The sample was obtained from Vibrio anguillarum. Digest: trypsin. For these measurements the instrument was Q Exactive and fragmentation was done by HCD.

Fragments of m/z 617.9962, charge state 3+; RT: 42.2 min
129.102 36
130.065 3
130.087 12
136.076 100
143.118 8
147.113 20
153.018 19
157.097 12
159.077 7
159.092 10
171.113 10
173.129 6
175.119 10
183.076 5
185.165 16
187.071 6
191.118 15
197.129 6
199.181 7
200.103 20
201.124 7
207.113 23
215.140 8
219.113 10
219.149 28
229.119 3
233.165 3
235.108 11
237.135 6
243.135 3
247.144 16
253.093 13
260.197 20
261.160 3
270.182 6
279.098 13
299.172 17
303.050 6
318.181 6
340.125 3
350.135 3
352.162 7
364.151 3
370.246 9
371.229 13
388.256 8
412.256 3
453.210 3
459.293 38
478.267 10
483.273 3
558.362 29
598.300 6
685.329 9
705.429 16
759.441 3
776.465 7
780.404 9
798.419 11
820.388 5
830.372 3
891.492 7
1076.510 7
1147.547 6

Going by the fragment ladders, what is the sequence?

The neutral mass is 1850.967 Da for the 3+ precursor at m/z 617.9962.

y ions read from the C-terminal end; the starting point is water plus a proton (19.018):
y1 147.113: +128.095 = K
y2 260.197: +113.084 = L/I
y3 388.256: +128.059 = Q
y4 459.293: +71.037 = A
y5 558.362: +99.069 = V
y6 705.429: +147.067 = F
y7 776.465: +71.036 = A
y8 891.492: +115.027 = D
From the final y ion to the full peptide (MH+): 960.48 = an unassigned stretch

b-ion series, N-terminus onward, starting at 1.007 (a proton):
b2 247.144: +246.137 = possibly F + V (order not shown)
b4 483.273: +236.129 = possibly H + V (order not shown)
b5 598.300: +115.027 = D
b6 685.329: +87.029 = S
b7 798.419: +113.090 = L/I
b9 1076.510: +278.091 = possibly D + Y, or F + M, or M + M(+15.99) (order not shown)
b10 1147.547: +71.037 = A

Between the cleavages of b 798.419 and y 891.492, by the precursor mass: 163.07 = Y

These steps get as far as [246.137 Da][236.129 Da]DSLYDAFVAQLK, leaving the gaps open. Mass does not tell L from I, so L stands for either.

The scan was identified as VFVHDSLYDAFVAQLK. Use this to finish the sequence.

246.137 Da is VF, whose residues add up to 246.137.
236.129 Da is VH, whose residues add up to 236.127.
Whole peptide: calculated 1850.957 Da, measured 1850.967.

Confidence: very high
Assignments: 136.076 (immonium Y); 459.293 (y4); 129.102 (y1-H2O); 558.362 (y5); 219.149 (a2); 200.103 (int AQ); 260.197 (y2); 147.113 (y1); 299.172 (int VAQ); 705.429 (y6); 247.144 (b2); 191.118 (int AF-CO); 279.098 (int YD); 253.093 (int HD); 371.229 (y3-NH3); 130.087 (y1-NH3); 798.419 (b7); 171.113 (int VA); 219.113 (int AF); 685.329 (b6); 780.404 (b7-H2O); 370.246 (y3-H2O); 143.118 (int VA-CO); 388.256 (y3); 891.492 (y8); 159.077 (int DA-CO); 1076.510 (b9); 776.465 (y7); 201.124 (int SL); 352.162 (int VHD); 237.135 (int VH); 598.300 (b5); 187.071 (int DA); 173.129 (int SL-CO); 318.181 (int AFV); 1147.547 (b10); 340.125 (int HDS); 412.256 (int VAQL); 759.441 (y7-NH3); 350.135 (int YDA); 483.273 (b4); 453.210 (int HDSL)